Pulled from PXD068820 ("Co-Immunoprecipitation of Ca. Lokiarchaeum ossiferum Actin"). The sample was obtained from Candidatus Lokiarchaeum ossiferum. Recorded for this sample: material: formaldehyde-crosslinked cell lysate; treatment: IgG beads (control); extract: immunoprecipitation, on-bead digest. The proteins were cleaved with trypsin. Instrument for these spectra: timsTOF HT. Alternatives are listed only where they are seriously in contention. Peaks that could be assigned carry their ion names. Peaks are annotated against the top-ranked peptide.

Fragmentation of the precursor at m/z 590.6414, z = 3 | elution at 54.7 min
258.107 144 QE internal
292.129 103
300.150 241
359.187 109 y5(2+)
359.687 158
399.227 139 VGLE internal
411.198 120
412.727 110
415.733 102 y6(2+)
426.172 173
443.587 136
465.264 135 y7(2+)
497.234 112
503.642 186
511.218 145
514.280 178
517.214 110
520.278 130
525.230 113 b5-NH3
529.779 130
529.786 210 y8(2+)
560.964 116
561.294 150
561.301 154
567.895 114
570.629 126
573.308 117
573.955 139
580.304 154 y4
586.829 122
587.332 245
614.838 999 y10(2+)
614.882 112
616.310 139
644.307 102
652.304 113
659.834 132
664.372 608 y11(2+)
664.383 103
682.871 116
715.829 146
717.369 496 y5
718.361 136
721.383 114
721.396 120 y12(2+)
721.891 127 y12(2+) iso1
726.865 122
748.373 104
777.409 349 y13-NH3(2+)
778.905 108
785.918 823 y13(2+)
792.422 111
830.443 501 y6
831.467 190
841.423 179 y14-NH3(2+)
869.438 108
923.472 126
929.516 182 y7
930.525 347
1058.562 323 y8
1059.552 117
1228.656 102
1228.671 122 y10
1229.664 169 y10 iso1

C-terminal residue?
Arginine (R).

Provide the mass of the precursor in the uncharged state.
Take the m/z, subtract 1.00728, multiply what remains by 3, and you get 1768.902 Da.

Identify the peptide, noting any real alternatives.
AQENVGLEVLHELYR
Probability correct: 0.99